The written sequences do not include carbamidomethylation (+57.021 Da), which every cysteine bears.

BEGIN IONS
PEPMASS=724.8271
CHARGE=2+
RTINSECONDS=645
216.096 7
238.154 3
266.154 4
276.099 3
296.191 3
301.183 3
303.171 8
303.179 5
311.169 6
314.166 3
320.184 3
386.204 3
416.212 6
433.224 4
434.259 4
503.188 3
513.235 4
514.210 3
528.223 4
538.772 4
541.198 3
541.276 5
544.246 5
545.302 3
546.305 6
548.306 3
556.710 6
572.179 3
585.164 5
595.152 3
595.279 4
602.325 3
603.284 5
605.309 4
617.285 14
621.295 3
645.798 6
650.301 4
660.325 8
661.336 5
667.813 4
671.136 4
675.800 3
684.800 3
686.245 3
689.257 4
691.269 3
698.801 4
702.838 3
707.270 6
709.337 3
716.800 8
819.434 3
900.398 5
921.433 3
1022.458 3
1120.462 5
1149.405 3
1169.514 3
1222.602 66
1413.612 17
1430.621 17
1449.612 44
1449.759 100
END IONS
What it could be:
1. NTLSDEEDLEQR (confidence 0.90)
Modified residues: none | Theoretical neutral mass: 1447.6427 Da | Mass error: -2.1 ppm | Bonds covered: 7 of 11 | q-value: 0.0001 | Organism: Saccharomyces cerevisiae | Measured neutral mass: 1447.640 Da | Order taken from the database: D5-E7, L9-E10, Q11-R12
Assignments:
y10^2 617.285
y5 660.325
b2 216.096
b4 416.212
b3-H2O 311.169
y5 M+1 661.336
y9 1120.462
y2 303.179
y7-H2O 900.398
y11^2 667.813
b5-H2O 513.235
b5-NH3 514.210
a3 301.183
y4 545.302

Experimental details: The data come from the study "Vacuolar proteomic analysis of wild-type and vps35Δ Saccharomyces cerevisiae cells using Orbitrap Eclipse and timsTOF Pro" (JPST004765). organism=Saccharomyces cerevisiae. For digestion, trypsin was used.